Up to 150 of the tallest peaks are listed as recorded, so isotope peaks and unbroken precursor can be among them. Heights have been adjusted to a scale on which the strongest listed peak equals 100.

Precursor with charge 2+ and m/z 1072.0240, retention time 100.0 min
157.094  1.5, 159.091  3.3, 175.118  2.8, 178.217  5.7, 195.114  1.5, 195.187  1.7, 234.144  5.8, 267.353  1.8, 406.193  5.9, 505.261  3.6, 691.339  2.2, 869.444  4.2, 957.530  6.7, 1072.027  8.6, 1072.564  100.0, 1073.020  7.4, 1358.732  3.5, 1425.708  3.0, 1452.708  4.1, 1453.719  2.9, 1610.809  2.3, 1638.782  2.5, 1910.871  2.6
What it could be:
1) VGLRDVNDYVSYAWVGDSK (0.90)
Modified residues: none
Monoisotopic mass: 2142.0382 Da
Bond coverage: 5 of 18
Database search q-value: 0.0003
Protein's organism: Homo sapiens
Order taken from the database: V1-D8, Y9-A13, G16-D17, S18-K19
What each peak is:
159.091 immonium W
234.144 y2
406.193 y4
505.261 y5
691.339 y6
869.444 b8
1072.027 parent²⁺
1452.708 b13
1453.719 b13 13C
1638.782 b14

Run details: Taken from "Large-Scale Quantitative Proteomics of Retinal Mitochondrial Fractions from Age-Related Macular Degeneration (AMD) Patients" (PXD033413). The specimen is from Homo sapiens. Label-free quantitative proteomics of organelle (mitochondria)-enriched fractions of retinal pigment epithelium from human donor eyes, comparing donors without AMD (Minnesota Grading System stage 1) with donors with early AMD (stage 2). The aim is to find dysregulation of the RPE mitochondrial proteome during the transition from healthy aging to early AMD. Sample details: material: retinal pigment epithelium, organelle-enriched fraction; clinical group: no AMD (Minnesota Grading System stage 1). Proteins were digested with trypsin. For these measurements the instrument was Orbitrap Fusion Lumos.